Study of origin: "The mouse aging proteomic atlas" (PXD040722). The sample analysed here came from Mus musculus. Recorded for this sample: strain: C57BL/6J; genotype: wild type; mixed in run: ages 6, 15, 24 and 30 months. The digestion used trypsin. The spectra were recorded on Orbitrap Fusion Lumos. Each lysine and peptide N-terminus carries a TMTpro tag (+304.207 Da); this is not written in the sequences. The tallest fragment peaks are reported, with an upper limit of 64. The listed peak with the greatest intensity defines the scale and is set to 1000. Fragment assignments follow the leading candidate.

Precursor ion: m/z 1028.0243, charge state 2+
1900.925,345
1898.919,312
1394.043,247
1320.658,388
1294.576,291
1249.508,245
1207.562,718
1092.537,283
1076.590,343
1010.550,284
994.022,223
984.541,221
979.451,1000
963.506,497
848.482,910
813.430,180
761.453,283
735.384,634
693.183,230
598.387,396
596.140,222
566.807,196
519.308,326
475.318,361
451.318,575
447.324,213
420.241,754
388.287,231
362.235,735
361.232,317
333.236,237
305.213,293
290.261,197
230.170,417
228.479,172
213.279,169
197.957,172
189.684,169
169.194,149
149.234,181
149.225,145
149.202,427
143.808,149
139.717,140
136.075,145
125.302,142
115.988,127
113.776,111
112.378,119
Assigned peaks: y1 +K (451.318), y2 +F (598.387), y3 +Y (761.453), y4 +S (848.482), y5 +N[+0.9840] (963.506), y6 +L (1076.590), y8 +ED (1320.658), b1 +D (420.241), b2 +V (519.308), b4 +TD (735.384), b6 +ED (979.451), b7 +L (1092.537), b8 +N[+0.9840] (1207.562), immonium Y (136.075), cleaved tag (305.213)
Call: DVTDEDLN[+0.9840]SYFK 0.99
Modified residues: deamidation on N8
Molecular formula: C79[13C]14H141N15[15N]4O32
Calculated mass: 2054.0341 Da
Explained intensity: 48%
Bonds covered: 9 of 11
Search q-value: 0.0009
Residues whose order the peaks leave open: T3-D4, E5-D6